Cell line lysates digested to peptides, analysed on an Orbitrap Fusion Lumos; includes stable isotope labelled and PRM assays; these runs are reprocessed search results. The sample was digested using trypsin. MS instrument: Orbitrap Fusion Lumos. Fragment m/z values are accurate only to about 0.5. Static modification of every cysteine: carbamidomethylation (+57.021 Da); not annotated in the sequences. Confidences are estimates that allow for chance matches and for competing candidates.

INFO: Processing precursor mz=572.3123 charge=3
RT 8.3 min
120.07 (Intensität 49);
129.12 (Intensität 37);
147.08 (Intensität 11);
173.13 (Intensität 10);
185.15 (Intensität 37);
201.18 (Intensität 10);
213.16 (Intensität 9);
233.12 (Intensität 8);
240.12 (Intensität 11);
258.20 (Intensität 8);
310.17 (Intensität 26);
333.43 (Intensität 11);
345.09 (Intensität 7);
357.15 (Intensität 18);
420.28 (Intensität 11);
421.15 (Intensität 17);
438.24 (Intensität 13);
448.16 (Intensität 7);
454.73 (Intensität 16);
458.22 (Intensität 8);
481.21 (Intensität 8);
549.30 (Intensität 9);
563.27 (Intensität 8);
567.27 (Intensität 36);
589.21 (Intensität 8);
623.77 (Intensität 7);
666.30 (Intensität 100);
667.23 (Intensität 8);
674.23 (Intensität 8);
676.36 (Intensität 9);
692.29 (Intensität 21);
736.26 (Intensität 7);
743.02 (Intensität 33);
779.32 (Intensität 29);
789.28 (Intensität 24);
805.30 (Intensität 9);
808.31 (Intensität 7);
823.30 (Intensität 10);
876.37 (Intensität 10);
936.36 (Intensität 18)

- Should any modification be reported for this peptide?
  Modifications to report: none.

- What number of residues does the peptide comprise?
  15 residues.

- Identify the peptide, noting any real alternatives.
  VLQQKLEAIEDDSVK (very strong, 99%)

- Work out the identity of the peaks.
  {"y1": 147.08, "y4": 448.16, "y5": 563.27, "y6": 692.29, "y7": 805.30, "y8": 876.37, "y11++": 623.77, "y14++": 808.31, "b2": 213.16, "b7++": 420.28, "y1-H2O": 129.12, "y6-H2O": 674.23, "y13-H2O++": 743.02, "a2": 185.15}

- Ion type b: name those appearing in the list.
  b2 and b7.

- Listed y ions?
  y1, y4, y5, y6, y7, y8, y11 and y14.

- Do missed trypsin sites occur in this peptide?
  1 in total, after K5.

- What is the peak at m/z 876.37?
  mz=876.37; ion=y8; description=the last 8 residues (AIEDDSVK), charge 1+